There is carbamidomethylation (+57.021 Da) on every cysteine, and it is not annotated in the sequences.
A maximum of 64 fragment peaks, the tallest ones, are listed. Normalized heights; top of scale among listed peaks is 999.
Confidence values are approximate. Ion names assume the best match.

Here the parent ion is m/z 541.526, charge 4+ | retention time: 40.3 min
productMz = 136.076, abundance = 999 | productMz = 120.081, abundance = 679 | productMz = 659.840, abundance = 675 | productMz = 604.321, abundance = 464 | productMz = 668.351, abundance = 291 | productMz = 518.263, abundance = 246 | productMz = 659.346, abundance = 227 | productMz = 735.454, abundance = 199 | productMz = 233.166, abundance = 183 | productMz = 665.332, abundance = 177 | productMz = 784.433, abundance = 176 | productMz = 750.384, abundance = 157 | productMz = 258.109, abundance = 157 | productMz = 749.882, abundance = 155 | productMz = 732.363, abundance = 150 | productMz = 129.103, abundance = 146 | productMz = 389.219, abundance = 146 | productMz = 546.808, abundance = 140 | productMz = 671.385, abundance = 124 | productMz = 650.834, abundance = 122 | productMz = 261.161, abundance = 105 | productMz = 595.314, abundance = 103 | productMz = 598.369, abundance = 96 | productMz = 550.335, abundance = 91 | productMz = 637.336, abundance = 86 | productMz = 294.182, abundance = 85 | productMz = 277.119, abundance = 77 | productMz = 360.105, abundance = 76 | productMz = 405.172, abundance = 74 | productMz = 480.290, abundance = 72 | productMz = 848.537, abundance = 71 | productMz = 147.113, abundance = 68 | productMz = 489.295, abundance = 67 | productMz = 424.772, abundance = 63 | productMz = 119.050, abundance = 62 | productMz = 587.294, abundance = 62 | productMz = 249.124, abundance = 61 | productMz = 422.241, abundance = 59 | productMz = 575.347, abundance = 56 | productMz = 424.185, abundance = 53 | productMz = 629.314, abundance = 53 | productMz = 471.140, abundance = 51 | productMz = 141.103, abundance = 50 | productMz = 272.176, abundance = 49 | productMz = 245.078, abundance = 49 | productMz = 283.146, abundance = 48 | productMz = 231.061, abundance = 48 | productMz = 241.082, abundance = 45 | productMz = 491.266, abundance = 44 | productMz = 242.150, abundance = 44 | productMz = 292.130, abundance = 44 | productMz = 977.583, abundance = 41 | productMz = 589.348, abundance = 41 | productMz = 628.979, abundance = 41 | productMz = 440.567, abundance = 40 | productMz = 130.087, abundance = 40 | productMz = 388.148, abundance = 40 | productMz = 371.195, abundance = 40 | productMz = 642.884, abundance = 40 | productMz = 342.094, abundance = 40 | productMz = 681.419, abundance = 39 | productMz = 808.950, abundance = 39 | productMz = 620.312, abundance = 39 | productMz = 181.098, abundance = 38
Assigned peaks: y1 +K at 147.113, y2 +F at 294.182, y3 +Q at 422.241, y4 +K at 550.335, y6 +GK at 735.454, y7 +L at 848.537, y7^2 at 424.772, y8 +E at 977.583, y8^2 at 489.295, y9^2 +D at 546.808, y10^2 +D at 604.321, y11^2 +Q at 668.351, y12^2 +Y at 749.882, b2 +FL at 261.161, b3 +Q at 389.219, b4 +E at 518.263, b5 +F at 665.332, y1-H2O at 129.103, y1-NH3 at 130.087, y8-H2O^2 at 480.290, y10-H2O^2 at 595.314, y11-H2O^2 at 659.346, y11-NH3^2 at 659.840, a2 at 233.166, a5 at 637.336, int. DD at 231.061, int. LQ at 242.150, int. DE at 245.078, int. EF-CO at 249.124, int. QE at 258.109, int. EF at 277.119, int. YQ at 292.130, int. DDE-H2O at 342.094, int. DDE at 360.105, int. LQE at 371.195, immonium F at 120.081, immonium Y at 136.076, y12^2 iso1 at 750.384
Leading candidate: FLQEFYQDDELGKKQFK 99%
PTMs: none | Formula: C101H147N23O30 | Calculated mass: 2162.0684 Da | Source protein: DNA replication licensing factor MCM7 (MCM7, P33993) | Location: 16-32 | Precursor neutral mass: 2162.075 Da | Order taken from the database: F1-L2, G12-K13

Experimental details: Sampled organism(s): Homo sapiens. The digestion used trypsin. The peptide ions were fragmented by HCD.